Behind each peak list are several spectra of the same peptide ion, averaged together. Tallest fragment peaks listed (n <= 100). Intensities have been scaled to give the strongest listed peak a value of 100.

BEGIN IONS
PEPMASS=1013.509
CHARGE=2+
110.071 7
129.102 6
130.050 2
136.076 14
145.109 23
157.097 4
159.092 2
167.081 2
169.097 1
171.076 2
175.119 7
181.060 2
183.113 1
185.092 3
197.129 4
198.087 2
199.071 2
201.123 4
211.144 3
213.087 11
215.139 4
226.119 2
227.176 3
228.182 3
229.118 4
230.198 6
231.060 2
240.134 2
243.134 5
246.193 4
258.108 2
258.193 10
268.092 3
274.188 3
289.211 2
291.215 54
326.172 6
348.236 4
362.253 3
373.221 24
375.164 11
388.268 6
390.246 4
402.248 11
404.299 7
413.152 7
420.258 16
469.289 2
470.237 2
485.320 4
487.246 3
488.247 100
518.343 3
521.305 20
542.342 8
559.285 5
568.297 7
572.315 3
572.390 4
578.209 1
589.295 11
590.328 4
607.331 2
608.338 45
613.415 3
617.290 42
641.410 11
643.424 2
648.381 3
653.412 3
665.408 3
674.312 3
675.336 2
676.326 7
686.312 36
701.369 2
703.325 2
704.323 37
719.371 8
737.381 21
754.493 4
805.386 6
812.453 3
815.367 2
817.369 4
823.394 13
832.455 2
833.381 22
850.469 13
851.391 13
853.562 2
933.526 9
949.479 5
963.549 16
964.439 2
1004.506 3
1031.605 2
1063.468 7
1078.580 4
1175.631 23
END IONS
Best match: [iTRAQ4plex]-IDDESFPDLLESTEK[iTRAQ4plex], high
Molecular formula: C83[13C]6H140N18[15N]2O33; Calculated monoisotopic mass: 2025.0034 Da; Stretches of unproven order: none
Peak labels:
- 488.247: b3
- 291.215: y1
- 608.338: y4
- 617.290: b4
- 704.323: b5
- 686.312: b5-H2O
- 373.221: b2
- 1175.631: y9
- 145.109: intact tag
- 833.381: b6-H2O
- 737.381: y5
- 521.305: y3
- 420.258: y2
- 963.549: y7
- 850.469: y6
- 851.391: b6
- 823.394: a6
- 213.087: int(PD)
- 589.295: a4
- 402.248: y2-H2O
- 258.193: b1
- 719.371: y5-H2O
- 676.326: a5
- 1063.468: b8
- 568.297: int(PDLLE)
- 230.198: a1
- 326.172: int(PDL)
- 243.134: int(LE)
- 215.139: int(LE-CO)
- 590.328: y4-H2O
- 229.118: int(DL)
- 201.123: int(DL-CO)
- 1078.580: y8
- 1004.506: precursor-H2O(2+)
- 274.188: y1-NH3
- 185.092: int(PD-CO)
- 227.176: int(LL)
- 832.455: y6-H2O
- 470.237: b3-H2O
- 231.060: int(DD)

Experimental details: organism=Plasmodium falciparum. Fragmentation used: HCD.